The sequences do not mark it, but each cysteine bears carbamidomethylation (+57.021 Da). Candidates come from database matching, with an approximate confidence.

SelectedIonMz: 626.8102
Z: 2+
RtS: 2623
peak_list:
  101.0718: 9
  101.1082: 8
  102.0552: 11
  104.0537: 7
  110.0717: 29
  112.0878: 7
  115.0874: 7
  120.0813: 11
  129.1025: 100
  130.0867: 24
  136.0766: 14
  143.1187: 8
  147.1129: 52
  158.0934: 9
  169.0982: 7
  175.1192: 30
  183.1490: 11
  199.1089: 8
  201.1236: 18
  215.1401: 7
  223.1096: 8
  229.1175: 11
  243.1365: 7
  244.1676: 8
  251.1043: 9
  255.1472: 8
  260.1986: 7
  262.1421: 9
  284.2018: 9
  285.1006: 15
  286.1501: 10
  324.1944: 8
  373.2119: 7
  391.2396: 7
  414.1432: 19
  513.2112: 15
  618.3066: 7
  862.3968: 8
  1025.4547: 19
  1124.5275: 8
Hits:
1) KVDTDTSDMLK (99%)
Modifications: none
Formula: C51H89N13O21S
Calculated monoisotopic mass: 1251.6017 Da
Error: +3.3 ppm
Explained intensity: 43%
Cleavages seen: 5 of 10
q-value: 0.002
Source protein: Small ribosomal subunit protein eS17 (rps-17, O01692)
Protein positions: 100-110
Neutral mass: 1251.606 Da
Fragment matches: y1-H2O 129.1025, y1 147.1129, y1-NH3 130.0867, y9 1025.4547, a1 101.1082, y10 1124.5275, b8 862.3968, y2 260.1986, p-NH3++ 618.3066, immonium M 104.0537, y3 391.2396

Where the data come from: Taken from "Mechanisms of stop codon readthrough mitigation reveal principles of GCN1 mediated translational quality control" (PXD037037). Organisms in this study: Caenorhabditis elegans and Homo sapiens. The proteins underwent trypsin digestion. The instrument was Q Exactive HF, and the fragmentation method was HCD.